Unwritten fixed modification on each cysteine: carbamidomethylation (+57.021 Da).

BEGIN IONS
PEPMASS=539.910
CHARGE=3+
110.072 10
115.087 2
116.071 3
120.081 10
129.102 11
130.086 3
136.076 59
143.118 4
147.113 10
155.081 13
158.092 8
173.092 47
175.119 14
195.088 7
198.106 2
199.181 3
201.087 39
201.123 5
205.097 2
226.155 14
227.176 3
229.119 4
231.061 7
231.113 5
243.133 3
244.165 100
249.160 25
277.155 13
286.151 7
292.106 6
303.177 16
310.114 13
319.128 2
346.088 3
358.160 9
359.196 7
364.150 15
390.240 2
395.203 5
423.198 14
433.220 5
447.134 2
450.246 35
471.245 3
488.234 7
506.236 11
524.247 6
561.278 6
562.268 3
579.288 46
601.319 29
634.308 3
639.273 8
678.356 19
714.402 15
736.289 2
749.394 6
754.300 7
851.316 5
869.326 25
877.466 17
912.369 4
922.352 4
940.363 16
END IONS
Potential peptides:
- HGDITDDDAVEFGAR | 99%
Modified residues: none | Formula: C67H100N20O27 | Bonds covered: 12 of 14 | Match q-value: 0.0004 | Order not fixed by the main ion series: H1-G2, G13-A14
Assigned peaks:
- 110.072: immonium H
- 120.081: immonium F
- 158.092: y1-NH3
- 175.119: y1
- 195.088: b2
- 286.151: y3-NH3
- 292.106: b3-H2O
- 303.177: y3
- 310.114: b3
- 346.088: DDD internal
- 395.203: a4
- 423.198: b4
- 433.220: y4-NH3
- 447.134: TDDD internal
- 450.246: y4
- 506.236: b5-H2O
- 524.247: b5
- 561.278: y5-H2O
- 562.268: y5-NH3
- 579.288: y5
- 639.273: b6
- 678.356: y6
- 736.289: b7-H2O
- 749.394: y7
- 754.300: b7
- 851.316: b8-H2O
- 869.326: b8
- 912.369: a9
- 922.352: b9-H2O
- 940.363: b9

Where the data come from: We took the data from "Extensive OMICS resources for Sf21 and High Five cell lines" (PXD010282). The study's record names Spodoptera frugiperda and Trichoplusia ni. Digestion was done with trypsin. Charge deconvolution was applied to those fragments whose charge was readable.